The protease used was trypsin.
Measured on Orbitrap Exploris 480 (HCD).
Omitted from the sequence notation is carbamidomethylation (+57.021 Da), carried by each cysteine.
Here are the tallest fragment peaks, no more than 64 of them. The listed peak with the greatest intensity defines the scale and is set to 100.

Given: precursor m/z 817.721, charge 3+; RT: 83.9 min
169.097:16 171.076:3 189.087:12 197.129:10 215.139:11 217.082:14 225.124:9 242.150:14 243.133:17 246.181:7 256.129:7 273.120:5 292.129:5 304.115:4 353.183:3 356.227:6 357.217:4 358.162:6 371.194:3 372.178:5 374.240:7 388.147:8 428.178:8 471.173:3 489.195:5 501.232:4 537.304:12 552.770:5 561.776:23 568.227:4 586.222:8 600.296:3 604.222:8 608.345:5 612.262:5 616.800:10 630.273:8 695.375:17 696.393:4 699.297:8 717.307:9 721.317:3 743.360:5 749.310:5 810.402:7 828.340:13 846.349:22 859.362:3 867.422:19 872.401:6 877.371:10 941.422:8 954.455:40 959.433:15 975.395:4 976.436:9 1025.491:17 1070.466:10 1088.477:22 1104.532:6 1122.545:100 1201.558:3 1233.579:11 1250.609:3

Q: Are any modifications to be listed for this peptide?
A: Modifications to report: none.

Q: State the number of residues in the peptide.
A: Number of residues: 23.

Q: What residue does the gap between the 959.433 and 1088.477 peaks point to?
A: The spacing comes out at 129.044. That corresponds to glutamate (E), residue mass 129.043.

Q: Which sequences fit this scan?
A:
#1 SESGQDLEIEIQPASGDSAYQVK | confident

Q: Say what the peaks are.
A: internal PA = 169.097, a2 = 189.087, internal LE-CO = 215.139, b2 = 217.082, internal LE-H2O = 225.124, internal IQ = 242.150, internal LE = 243.133, y2 = 246.181, internal PAS = 256.129, internal SGQ = 273.120, internal YQ = 292.129, b3 = 304.115, internal EIQ-H2O = 353.183, y3-NH3 = 357.217, internal DLE = 358.162, internal EIQ = 371.194, internal EIE = 372.178, y3 = 374.240, internal SGQD = 388.147, internal PASGD = 428.178, b5 = 489.195, y4 = 537.304, y11-H2O^2 = 552.770, y11^2 = 561.776, b6 = 604.222, y5 = 608.345, y12-H2O^2 = 616.800, y6 = 695.375, b7-H2O = 699.297, b7 = 717.307, y7 = 810.402, b8-H2O = 828.340, b8 = 846.349, y8 = 867.422, b9-H2O = 941.422, y9 = 954.455, b9 = 959.433, y10 = 1025.491, b10-H2O = 1070.466, b10 = 1088.477, y11-H2O = 1104.532, y11 = 1122.545, b11 = 1201.558, y12-NH3 = 1233.579, y12 = 1250.609

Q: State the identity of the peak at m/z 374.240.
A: m/z 374.240 represents y3, namely the last 3 residues (QVK), charge 1+.

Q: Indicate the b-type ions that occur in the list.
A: b2, b3, b5, b6, b7, b8, b9, b10 and b11.

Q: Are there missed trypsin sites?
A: None.